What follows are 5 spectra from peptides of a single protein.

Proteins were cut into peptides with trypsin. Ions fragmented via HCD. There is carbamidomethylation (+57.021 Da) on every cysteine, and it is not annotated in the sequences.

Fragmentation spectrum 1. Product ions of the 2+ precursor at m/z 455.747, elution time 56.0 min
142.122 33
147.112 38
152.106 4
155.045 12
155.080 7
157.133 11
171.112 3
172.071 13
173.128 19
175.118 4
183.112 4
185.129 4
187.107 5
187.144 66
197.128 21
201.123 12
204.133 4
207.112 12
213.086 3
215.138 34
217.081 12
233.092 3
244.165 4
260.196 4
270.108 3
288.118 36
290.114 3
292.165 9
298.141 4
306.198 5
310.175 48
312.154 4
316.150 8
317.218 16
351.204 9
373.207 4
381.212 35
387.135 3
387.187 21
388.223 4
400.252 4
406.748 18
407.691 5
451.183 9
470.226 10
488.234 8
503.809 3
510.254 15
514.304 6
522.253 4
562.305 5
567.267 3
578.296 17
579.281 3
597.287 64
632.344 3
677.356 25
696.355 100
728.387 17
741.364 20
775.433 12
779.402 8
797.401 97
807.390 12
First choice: ITVSEAYK 0.99
Peak labels: y1 = 147.112, internal-TV-28 = 173.128, internal-TV-18 = 183.112, internal-VS = 187.107, a2 = 187.144, b2-18 = 197.128, internal-TV = 201.123, b2 = 215.138, internal-SE = 217.081, internal-SEA-18 = 270.108, internal-SEA = 288.118, y2-18 = 292.165, internal-VSE-18 = 298.141, y2 = 310.175, internal-VSE = 316.150, y3 = 381.212, internal-VSEA = 387.187, internal-SEAY = 451.183, y4 = 510.254, y5-18 = 579.281, y5 = 597.287, y6 = 696.355, y7 = 797.401

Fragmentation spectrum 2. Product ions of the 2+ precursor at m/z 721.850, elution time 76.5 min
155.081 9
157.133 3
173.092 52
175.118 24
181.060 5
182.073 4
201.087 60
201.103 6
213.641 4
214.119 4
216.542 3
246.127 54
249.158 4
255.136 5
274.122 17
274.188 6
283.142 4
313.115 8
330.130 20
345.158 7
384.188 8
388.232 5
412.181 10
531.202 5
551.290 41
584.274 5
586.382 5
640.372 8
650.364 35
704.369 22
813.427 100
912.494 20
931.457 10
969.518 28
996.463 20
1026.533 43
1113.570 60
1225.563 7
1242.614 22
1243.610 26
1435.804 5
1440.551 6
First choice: AEESGGVYVYNVR 0.99
Peak labels: a2 = 173.092, y1 = 175.118, b2 = 201.087, internal-NV = 214.119, y2 = 274.188, b3 = 330.130, y3 = 388.232, b6 = 531.202, y4 = 551.290, y5 = 650.364, y6 = 813.427, y7 = 912.494, y8 = 969.518, y9 = 1026.533, y10 = 1113.570, y11 = 1242.614, y11+i = 1243.610

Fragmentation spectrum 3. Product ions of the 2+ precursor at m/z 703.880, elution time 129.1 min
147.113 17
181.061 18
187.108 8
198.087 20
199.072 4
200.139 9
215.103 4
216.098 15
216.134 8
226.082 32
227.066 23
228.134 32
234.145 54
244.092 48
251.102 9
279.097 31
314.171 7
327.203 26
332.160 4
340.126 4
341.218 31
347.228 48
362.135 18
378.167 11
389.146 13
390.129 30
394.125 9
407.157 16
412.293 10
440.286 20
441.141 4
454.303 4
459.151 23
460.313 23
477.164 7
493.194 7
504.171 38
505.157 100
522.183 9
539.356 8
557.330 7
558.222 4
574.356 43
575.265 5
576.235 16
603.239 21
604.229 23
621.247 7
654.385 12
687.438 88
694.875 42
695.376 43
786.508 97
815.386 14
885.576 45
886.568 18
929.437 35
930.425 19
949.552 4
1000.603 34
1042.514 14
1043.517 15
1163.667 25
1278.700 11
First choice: QDYDVVLNILSK 0.99
Peak labels: y1 = 147.113, internal-DV-28 = 187.108, internal-LN-28 = 200.139, internal-DV = 215.103, a2 = 216.098, y2-18 = 216.134, b2-18 = 226.082, b2-17 = 227.066, internal-LN = 228.134, y2 = 234.145, b2 = 244.092, internal-DY-28 = 251.102, internal-DY = 279.097, internal-DVV = 314.171, internal-VLN = 327.203, internal-LNI = 341.218, y3 = 347.228, internal-YDV = 378.167, b3-18 = 389.146, b3-17 = 390.129, internal-DYD = 394.125, b3 = 407.157, internal-VLNI = 440.286, internal-LNIL = 454.303, y4 = 460.313, internal-DYDV = 493.194, b4-18 = 504.171, b4-17 = 505.157, b4 = 522.183, y5-17 = 557.330, y5 = 574.356, b5-18 = 603.239, b5-17 = 604.229, b5 = 621.247, y6 = 687.438, parent-18(2+) = 694.875, parent-18(2+)+i = 695.376, y7 = 786.508, b7-18 = 815.386, y8 = 885.576, b8-18 = 929.437, b8-17 = 930.425, y9 = 1000.603, b9-18 = 1042.514, b9-18+i = 1043.517, y10 = 1163.667, y11 = 1278.700

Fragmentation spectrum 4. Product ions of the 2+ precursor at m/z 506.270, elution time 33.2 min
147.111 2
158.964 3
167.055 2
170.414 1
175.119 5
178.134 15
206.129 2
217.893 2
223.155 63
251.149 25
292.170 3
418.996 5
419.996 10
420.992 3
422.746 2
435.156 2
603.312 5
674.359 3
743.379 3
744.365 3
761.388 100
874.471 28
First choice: HISASQVNR 0.99
Peak labels: y1 = 175.119, a2 = 223.155, b2 = 251.149, y5 = 603.312, y6 = 674.359, y7-18 = 743.379, y7-17 = 744.365, y7 = 761.388, y8 = 874.471

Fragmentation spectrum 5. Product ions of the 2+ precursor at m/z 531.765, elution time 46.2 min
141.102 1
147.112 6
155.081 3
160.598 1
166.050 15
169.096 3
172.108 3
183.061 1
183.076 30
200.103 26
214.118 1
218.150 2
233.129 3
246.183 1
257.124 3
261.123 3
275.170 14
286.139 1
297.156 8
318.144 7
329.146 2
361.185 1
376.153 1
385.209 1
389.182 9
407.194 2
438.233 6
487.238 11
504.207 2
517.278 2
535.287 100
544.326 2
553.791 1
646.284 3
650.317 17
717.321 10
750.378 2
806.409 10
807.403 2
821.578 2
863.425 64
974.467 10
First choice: AQGGVDPYGAK 0.99
Peak labels: y1 = 147.112, a2 = 172.108, b2-17 = 183.076, b2 = 200.103, internal-GGV = 214.118, y2 = 218.150, internal-PY-28 = 233.129, b3 = 257.124, internal-PY = 261.123, y3 = 275.170, internal-PYG = 318.144, internal-GGVD = 329.146, internal-PYGA = 389.182, y4 = 438.233, y10-18(2+) = 487.238, y5 = 535.287, y6 = 650.317, y8 = 806.409, y9 = 863.425, y10-17 = 974.467

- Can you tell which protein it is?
  Type II secretion system protein GspD (B9G79_10885, A0A1Z3N9B1, Bdellovibrio bacteriovorus).

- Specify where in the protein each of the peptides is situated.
  ITVSEAYK (145-152), HISASQVNR (208-216), AEESGGVYVYNVR (358-370), QDYDVVLNILSK (436-447), AQGGVDPYGAK (729-739).

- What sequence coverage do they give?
  7%, that is 53 of 765 residues.